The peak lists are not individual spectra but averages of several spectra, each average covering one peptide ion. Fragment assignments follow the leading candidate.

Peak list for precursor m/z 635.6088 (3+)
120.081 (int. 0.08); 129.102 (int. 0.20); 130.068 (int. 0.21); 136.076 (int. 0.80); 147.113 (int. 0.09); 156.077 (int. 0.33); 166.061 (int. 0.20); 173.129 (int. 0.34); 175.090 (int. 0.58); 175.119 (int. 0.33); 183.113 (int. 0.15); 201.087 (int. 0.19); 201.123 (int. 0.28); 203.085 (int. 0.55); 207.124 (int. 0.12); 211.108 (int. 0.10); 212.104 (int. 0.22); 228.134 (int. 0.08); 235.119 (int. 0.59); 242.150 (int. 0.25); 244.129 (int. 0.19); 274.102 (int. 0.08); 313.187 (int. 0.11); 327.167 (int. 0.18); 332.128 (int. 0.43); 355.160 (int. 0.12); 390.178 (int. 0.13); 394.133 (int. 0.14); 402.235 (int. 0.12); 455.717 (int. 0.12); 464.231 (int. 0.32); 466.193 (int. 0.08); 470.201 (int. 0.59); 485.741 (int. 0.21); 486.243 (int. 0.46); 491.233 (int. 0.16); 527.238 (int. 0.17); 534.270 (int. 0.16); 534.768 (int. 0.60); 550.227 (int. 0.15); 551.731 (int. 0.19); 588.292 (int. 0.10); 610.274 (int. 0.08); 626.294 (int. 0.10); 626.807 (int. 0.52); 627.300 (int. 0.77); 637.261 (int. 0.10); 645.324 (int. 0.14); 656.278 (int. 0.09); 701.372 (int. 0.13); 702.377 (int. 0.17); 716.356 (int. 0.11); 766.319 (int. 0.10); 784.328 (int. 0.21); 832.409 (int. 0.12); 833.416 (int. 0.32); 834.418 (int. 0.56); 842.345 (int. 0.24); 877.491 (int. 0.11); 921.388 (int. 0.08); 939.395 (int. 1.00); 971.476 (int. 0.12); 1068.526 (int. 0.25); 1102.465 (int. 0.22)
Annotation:
mz,ion
939.40,y8
136.08,immonium Y
470.20,y8²⁺
175.09,a2
203.09,b2
332.13,b3
156.08,y1
842.35,y7
1102.47,y9
244.13,internal SGV
551.73,y9²⁺
527.24,y4
550.23,internal PGEEH
390.18,y3
637.26,internal PGEEHS
656.28,y5
921.39,y8-H2O
120.08,immonium F
274.10,internal ESG
Peptide candidates:
#1 MAEVESGVYPGEEHSFH (99%)
Modified residues: none
Elemental formula: C83H117N21O29S
Share of listed intensity explained: 37%
Source protein: 3-methyl-2-oxobutanoate hydroxymethyltransferase (panB, P31057)
Organism: Escherichia coli

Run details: The sample was prepared from Escherichia coli. Acquired with HCD fragmentation.